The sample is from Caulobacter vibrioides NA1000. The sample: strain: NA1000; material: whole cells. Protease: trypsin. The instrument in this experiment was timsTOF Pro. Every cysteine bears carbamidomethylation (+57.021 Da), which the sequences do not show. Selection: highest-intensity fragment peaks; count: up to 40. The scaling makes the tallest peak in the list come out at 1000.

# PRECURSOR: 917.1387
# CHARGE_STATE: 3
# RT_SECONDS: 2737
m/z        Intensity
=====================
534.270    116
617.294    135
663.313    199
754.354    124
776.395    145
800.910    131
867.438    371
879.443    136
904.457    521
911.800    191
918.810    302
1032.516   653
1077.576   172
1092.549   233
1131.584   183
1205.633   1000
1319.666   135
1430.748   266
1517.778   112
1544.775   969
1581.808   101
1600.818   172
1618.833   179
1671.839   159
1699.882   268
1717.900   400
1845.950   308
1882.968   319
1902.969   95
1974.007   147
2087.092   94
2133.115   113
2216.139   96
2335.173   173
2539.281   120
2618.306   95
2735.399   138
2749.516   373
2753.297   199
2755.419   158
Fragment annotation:
ion	m/z
y4	534.270
y5	663.313
y6	776.395
y8	904.457
y9	1032.516
y10	1131.584
y12	1319.666
y14	1544.775
y17	1882.968
y19	2133.115
y21	2335.173
y23	2539.281
y24(3+)	879.443
b6	617.294
b8	867.438
b10	1077.576
b11	1205.633
b13	1430.748
b14	1517.778
b15	1618.833
b16	1717.900
b17	1845.950
b18	1902.969
b19	1974.007
b20	2087.092
b21	2216.139
y24-H2O	2618.306
b15-H2O	1600.818
b15-H2O(2+)	800.910
b16-H2O	1699.882
Best match: LPGFSDIHPLQPQSTVQGALELMDR
ID confidence: 0.99
PTMs: none
Calculated monoisotopic mass: 2748.3905 Da
Matched intensity: 80%
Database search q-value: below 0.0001
Protein: Probable glycine dehydrogenase (decarboxylating) subunit 2 (gcvPB, Q9A354)
Protein positions: 118-142
Species: Caulobacter vibrioides
Observed mass: 2748.394 Da